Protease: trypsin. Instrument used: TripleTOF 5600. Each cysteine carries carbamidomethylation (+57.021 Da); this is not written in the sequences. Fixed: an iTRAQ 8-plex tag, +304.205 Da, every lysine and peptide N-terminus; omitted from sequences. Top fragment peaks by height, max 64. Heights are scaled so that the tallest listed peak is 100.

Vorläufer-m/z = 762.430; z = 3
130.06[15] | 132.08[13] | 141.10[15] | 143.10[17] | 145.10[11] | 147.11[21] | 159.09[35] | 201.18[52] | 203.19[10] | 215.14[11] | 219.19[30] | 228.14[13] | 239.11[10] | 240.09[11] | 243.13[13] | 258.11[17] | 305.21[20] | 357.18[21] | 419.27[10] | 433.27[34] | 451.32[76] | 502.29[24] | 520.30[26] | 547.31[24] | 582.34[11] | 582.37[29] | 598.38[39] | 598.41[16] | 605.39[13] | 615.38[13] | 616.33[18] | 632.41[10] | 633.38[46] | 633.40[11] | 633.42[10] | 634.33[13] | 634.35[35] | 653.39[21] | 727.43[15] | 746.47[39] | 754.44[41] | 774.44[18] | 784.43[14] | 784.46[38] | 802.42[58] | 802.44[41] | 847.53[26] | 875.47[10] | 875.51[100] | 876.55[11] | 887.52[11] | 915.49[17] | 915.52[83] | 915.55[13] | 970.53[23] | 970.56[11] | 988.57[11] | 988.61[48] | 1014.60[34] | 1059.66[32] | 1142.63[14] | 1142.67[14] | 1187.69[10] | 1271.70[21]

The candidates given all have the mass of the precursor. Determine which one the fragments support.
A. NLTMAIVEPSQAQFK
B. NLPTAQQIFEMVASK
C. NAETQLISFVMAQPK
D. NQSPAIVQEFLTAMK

(D)

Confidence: high, 98%
Peak annotations: 451.32 is y1, 547.31 is b2, 582.37 is y2, 616.33 is b3-18, 634.35 is b3, 653.39 is y3, 754.44 is y4, 774.44 is a5, 784.43 is b5-18, 802.44 is b5, 915.52 is b6, 1014.60 is b7, 1142.63 is b8, 1271.70 is b9
Looks chimeric with: QSILELAQQWGEFK/3 at m/z 762.43, with 727.43 is y3, 746.47 is b4, 875.51 is b5, 970.53 is y5